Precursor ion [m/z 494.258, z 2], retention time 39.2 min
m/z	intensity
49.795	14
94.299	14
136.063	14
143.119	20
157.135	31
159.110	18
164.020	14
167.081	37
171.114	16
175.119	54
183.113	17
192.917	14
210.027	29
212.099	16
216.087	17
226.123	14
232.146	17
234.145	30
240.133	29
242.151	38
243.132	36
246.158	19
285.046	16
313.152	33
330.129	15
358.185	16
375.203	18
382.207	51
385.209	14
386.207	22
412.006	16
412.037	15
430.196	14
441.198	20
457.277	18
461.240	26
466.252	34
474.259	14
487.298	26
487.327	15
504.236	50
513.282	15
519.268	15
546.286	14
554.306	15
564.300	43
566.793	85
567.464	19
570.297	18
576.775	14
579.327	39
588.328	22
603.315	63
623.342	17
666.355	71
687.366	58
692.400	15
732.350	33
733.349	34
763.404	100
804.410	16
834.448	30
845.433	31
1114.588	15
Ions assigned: 175.119 = y1; 246.158 = y2; 375.203 = y3; 385.209 = b4; 504.236 = y4; 603.315 = y5; 732.350 = y6; 845.433 = y7
Candidates:
1. AALEVEEAR (high)
PTMs: none | Molecular formula: C41H70N12O16 | Explained intensity: 16% | Backbone bonds with an ion: 7 of 8 | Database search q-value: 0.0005 | Order taken from the database: none

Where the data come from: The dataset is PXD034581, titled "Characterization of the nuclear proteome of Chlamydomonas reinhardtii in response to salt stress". Organism(s): Chlamydomonas reinhardtii. The study examines how the green alga Chlamydomonas reinhardtii adapts to moderate salt stress, which raises neutral lipid content without slowing growth. Exponential-phase cultures were given 0.1 M NaCl or plain TAP medium for 24 hours, and the nuclear proteome was compared in three biological replicates per condition. Sample conditions: strain: CC-503 cw92 mt+; material: cells; extract: nuclear proteins; medium: TAP medium; time: 24 h. Protease for the digest: trypsin. Recorded on maXis.